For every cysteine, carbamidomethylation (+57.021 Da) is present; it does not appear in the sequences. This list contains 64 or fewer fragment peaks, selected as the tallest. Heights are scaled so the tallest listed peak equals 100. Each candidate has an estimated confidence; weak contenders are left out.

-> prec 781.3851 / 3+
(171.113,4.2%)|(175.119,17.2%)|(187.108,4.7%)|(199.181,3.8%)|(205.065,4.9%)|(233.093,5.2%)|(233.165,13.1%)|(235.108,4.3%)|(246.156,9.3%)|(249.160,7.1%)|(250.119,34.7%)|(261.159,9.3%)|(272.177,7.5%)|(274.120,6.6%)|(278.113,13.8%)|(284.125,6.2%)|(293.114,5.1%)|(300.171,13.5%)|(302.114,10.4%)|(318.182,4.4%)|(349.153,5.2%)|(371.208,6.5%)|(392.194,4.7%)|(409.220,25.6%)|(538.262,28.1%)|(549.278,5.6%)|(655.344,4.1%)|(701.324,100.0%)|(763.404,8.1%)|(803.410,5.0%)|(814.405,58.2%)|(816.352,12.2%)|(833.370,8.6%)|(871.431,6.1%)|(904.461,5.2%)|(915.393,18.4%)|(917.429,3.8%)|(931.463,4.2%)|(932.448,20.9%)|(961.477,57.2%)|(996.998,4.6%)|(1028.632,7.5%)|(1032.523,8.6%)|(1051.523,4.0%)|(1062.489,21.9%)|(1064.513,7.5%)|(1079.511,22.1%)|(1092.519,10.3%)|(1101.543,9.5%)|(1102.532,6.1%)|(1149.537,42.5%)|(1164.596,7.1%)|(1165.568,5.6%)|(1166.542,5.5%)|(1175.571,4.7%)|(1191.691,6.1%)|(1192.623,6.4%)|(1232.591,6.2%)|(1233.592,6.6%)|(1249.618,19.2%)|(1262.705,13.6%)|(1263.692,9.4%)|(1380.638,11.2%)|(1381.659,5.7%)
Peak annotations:
- y1 +R, 175.119
- y2 +A, 246.156
- y3 +Y, 409.220
- y4 +E, 538.262
- y5 +Y, 701.324
- y6 +L, 814.405
- y7 +F, 961.477
- y8 +M, 1092.519
- y9 +G, 1149.537
- b2 +NY, 278.113
- b3 +A, 349.153
- y3-NH3, 392.194
- a2, 250.119
- LG internal, 171.113
- FL-CO internal, 233.165
- YA internal, 235.108
- FL internal, 261.159
- YE internal, 293.114
- FLG internal, 318.182
Sequence: NYAEAK(+42.05)DVFLGMFLYEYAR (confidence 80%)

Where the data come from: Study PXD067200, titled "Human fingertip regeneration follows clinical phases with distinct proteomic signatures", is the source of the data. Sample: Homo sapiens. Sample conditions: material: wound fluid; clinical group: fingertip amputation wound; treatment: silicone finger cap. Protein digestion was performed with trypsin. The mass spectrometer was Q Exactive HF.